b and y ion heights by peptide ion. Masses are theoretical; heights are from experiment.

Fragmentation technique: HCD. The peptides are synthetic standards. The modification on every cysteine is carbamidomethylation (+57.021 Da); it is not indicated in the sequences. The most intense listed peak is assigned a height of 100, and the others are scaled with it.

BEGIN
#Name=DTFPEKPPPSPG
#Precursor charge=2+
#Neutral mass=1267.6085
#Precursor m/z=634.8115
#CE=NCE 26
       M/Z  INTENSITY        Ion
   173.092         81         y2
   217.082         19         b2
   260.124          3         y3
   357.177          4         y4
   364.150          4         b3
   408.200          1      b7 2+
   453.240         98      y9 2+
   454.230          7         y5
   456.727          3      b8 2+
   461.203          3         b4
   505.253          1      b9 2+
   526.774         43     y10 2+
   551.282         55         y6
   577.298          1     y11 2+
   590.246          2         b5
   597.295          1     b11 2+
   679.377          6         y7
   718.341          4         b6
   808.420          7         y8
   815.393          2         b7
   905.473        100         y9
  1052.541          5        y10
  1096.531         22        b10
END

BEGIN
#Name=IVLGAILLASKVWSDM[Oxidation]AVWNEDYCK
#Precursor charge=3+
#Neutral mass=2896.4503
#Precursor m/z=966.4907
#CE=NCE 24
       M/Z  INTENSITY        Ion
   147.113          8         y1
   213.160         67         b2
   307.143         19         y2
   326.244         11         b3
   383.265          6         b4
   454.302         51         b5
   470.207         15         y3
   507.703          4      y7 2+
   540.363          5     b11 2+
   567.386         53         b6
   585.234         14         y4
   680.471         41         b7
   714.276         11         y5
   767.303          4     y12 2+
   783.966          6     b15 2+
   793.555         22         b8
   828.319         37         y6
   857.484         13     b16 2+
   860.343         13     y13 2+
   864.592         17         b9
   893.003         17     b17 2+
   942.537          8     b18 2+
   951.624          7        b10
   973.924         17     y15 2+
  1014.399        100         y7
  1017.440         31     y16 2+
  1052.959         60     y17 2+
  1079.719          5        b11
  1109.501         59     y18 2+
  1113.467         28         y8
  1166.043         51     y19 2+
  1178.787         25        b12
  1184.504         13         y9
  1222.585         22     y20 2+
  1258.103          9     y21 2+
  1286.614         35     y22 2+
  1331.539          7        y10
  1343.156         45     y23 2+
  1364.866         13        b13
  1446.566          6        y11
  1451.898          4        b14
  1533.599          7        y12
END

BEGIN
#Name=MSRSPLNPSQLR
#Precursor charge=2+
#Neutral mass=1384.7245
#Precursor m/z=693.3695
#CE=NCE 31
       M/Z  INTENSITY        Ion
   175.119         92         y1
   219.080          8         b2
   288.203         11         y2
   375.181         69         b3
   416.262          4         y3
   442.226          6      b8 2+
   462.213         34         b4
   462.767          9      y8 2+
   485.742          8      b9 2+
   503.294          6         y4
   506.283          9      y9 2+
   549.772         10     b10 2+
   584.333         19     y10 2+
   600.346         81         y5
   606.314          9     b11 2+
   627.849         12     y11 2+
   672.350         36         b6
   714.389         37         y6
   786.393        100         b7
   827.473          9         y7
   924.526         99         y8
   970.477         19         b9
  1011.558         90         y9
  1098.536         27        b10
  1211.620         29        b11
END

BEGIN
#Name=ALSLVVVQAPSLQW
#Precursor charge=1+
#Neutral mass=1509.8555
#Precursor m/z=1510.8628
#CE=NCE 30
       M/Z  INTENSITY        Ion
   185.128          5         b2
   272.160         14         b3
   333.156         22         y2
   385.245         24         b4
   446.240          6         y3
   484.313         75         b5
   583.381         59         b6
   630.325        100         y5
   682.450         22         b7
   701.362         38         y6
   810.508         14         b8
   829.420          5         y7
   881.545         32         b9
END

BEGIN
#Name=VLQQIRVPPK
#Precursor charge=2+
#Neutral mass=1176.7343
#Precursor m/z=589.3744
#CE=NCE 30
       M/Z  INTENSITY        Ion
   147.113         46         y1
   213.160         11         b2
   244.166         10         y2
   341.218         82         y3
   369.735          9      b6 2+
   483.298         52      y8 2+
   539.840         36      y9 2+
   596.388         20         y5
   709.472         11         y6
   738.462         24         b6
   837.531        100         y7
   965.589         43         y8
END

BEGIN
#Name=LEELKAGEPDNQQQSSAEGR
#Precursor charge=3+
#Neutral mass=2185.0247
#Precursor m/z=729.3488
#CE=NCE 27
       M/Z  INTENSITY        Ion
   232.140         23         y2
   243.134         38         b2
   361.183          9         y3
   372.177         19         b3
   431.704         13      y8 2+
   432.220         15         y4
   485.261         13         b4
   519.252         32         y5
   598.793          9     b11 2+
   606.284         83         y6
   658.795        100     y12 2+
   662.823         14     b12 2+
   684.393         10         b6
   726.852         16     b13 2+
   734.343         70         y7
   790.881         14     b14 2+
   851.393         15     y16 2+
   862.401         49         y8
   870.457         72         b8
   972.456         30     y18 2+
  1082.536         12        b10
  1196.579         12        b11
END

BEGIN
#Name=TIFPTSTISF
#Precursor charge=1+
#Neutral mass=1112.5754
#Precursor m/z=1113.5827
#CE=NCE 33
       M/Z  INTENSITY        Ion
   215.139         88         b2
   253.118         17         y2
   362.207         41         b3
   366.202          7         y3
   459.260         17         b4
   467.250          3         y4
   554.282          8         y5
   560.308         17         b5
   647.340         37         b6
   748.388         16         b7
   752.383        100         y7
   861.472          5         b8
   899.451         53         y8
END